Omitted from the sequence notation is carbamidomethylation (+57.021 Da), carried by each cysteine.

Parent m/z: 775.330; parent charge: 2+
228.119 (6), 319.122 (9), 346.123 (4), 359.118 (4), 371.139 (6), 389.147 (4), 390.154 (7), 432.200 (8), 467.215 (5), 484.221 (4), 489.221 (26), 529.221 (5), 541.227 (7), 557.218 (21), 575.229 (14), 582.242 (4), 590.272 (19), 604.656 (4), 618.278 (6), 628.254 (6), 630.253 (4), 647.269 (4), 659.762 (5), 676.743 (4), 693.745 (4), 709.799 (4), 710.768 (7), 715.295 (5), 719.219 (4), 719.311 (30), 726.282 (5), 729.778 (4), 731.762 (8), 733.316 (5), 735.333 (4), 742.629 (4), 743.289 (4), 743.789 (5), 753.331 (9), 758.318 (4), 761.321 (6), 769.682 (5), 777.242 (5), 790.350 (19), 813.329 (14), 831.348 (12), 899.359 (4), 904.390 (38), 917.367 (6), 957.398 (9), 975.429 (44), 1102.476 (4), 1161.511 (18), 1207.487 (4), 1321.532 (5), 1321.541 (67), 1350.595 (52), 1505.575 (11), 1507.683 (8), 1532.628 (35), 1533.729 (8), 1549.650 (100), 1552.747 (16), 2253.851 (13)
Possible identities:
1. EVCWANAETGPCR 0.99
Modified residues: only the fixed ones
Monoisotopic mass: 1548.6449 Da
Share of listed intensity explained: 56%
Bonds covered: 9 of 12
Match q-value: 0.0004
Residues the ladder does not order: E1-V2, P11-R13
Matched peaks: b3-H2O (371.139), b3 (389.147), y3 (432.200), y4 (489.221), b4-H2O (557.218), b4 (575.229), y5 (590.272), b5-H2O (628.254), y6 (719.311), b6-NH3 (743.289), y7 (790.350), b7-H2O (813.329), b7 (831.348), y8 (904.390), y9 (975.429), y10 (1161.511), y11 (1321.541), precursor (1549.650)

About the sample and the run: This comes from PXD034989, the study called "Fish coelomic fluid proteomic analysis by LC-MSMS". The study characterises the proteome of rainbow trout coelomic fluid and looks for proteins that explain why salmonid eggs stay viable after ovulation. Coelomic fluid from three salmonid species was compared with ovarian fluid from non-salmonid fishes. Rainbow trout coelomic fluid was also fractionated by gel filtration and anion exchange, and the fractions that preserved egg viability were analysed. Experimental condition: organism: Oncorhynchus mykiss. Proteins were subjected to digestion with trypsin. The mass spectrometer used for acquisition was timsTOF Pro.